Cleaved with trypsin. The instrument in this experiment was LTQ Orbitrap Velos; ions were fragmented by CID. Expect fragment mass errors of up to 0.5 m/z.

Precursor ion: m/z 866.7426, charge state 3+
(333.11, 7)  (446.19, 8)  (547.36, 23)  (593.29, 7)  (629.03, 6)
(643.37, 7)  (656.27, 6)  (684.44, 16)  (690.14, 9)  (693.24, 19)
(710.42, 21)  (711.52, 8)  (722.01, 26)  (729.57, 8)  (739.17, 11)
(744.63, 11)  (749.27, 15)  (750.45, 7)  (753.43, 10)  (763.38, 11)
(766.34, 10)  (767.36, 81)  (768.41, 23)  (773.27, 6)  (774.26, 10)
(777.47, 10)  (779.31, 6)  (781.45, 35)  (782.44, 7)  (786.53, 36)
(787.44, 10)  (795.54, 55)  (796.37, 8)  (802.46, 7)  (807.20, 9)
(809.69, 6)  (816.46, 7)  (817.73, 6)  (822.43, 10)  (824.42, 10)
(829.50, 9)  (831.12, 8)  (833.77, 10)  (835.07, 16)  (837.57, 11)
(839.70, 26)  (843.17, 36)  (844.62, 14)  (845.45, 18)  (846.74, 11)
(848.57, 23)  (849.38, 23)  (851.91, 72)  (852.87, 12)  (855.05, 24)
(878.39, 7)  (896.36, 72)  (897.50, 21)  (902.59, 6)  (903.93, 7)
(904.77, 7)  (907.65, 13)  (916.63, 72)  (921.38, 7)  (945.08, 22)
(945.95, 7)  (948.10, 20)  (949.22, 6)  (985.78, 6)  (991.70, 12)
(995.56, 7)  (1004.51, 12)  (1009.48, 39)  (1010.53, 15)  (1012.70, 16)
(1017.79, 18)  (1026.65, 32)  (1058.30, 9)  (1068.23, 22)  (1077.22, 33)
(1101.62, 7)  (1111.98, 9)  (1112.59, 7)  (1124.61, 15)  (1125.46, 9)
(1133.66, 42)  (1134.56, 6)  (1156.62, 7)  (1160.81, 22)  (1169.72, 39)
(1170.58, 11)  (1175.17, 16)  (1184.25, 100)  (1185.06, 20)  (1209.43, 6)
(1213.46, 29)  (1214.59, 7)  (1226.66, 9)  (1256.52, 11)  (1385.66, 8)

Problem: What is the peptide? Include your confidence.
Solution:
1) M[+15.9949]IDSQLSEHQAEGFLEGYTLTGR [99%]

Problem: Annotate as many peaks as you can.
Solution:
mz,ion
1184.25,b21++
767.36,y7
916.63,b16++
896.36,y8
851.91,b15++
795.54,b14++
1133.66,b20++
1009.48,y9
1169.72,y21++
786.53,b14-H2O++
1077.22,b19++
1026.65,b18++
722.01,b13++
768.41,y7 13C
547.36,y5
945.08,b17++
897.50,y8 13C
710.42,y6
948.10,y17++
693.24,b12++ or y6-NH3
1175.17,b21-H2O++
684.44,b12-H2O++
1010.53,y9 13C
1124.61,b20-H2O++
1004.51,y18++
1256.52,b11
1111.98,y20++
1385.66,b12
711.52,y6 13C
446.19,y4
333.11,y3
995.56,y18-H2O++
878.39,y8-H2O
593.29,b10++
1156.62,y10
629.03,b11++
773.27,b7-H2O

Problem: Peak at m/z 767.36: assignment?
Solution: The ion observed at m/z 767.36 is y7. It represents the last 7 residues (GYTLTGR), charge 1+.

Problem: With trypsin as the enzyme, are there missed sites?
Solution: Zero.

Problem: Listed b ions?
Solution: b10, b11, b12, b13, b14, b15, b16, b17, b18, b19, b20 and b21.